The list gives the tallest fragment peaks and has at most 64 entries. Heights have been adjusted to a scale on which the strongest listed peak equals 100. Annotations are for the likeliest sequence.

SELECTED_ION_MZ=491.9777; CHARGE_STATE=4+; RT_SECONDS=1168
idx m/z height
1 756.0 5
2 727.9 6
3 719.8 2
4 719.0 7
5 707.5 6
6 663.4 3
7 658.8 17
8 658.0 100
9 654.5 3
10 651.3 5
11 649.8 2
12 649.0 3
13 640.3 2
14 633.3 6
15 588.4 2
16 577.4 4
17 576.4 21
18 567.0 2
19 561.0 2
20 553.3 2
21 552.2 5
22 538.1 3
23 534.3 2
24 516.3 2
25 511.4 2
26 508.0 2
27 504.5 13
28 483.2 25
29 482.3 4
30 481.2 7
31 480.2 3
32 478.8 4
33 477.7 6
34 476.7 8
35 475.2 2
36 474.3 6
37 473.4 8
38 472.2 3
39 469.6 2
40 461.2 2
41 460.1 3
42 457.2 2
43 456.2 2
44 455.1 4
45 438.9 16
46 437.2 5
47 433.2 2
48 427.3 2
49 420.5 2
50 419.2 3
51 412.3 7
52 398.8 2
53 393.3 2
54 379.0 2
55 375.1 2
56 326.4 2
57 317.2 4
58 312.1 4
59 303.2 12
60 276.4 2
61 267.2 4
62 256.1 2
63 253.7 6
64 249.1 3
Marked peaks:
412.3  y4
511.4  y5 +V
576.4  y10++
658.0  y11++ +Y
438.9  y11+++
504.5  y13+++ +PV
267.2  b2 +EH
455.1  b4 +ST
552.2  b5 +P
651.3  b6 +V
553.3  b5 iso1
Proposed peptides:
1. EHSTPVYC(+71.04)HAEEVGHAK: 65%
Observed mass: 1963.882 Da

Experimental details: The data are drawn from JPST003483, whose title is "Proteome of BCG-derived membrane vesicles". Organism(s): Mycobacterium tuberculosis variant bovis BCG. Proteins were subjected to digestion with trypsin. The instrument used was LTQ Orbitrap Velos Pro. Fragments were measured at unit resolution, so match them within 0.5 m/z.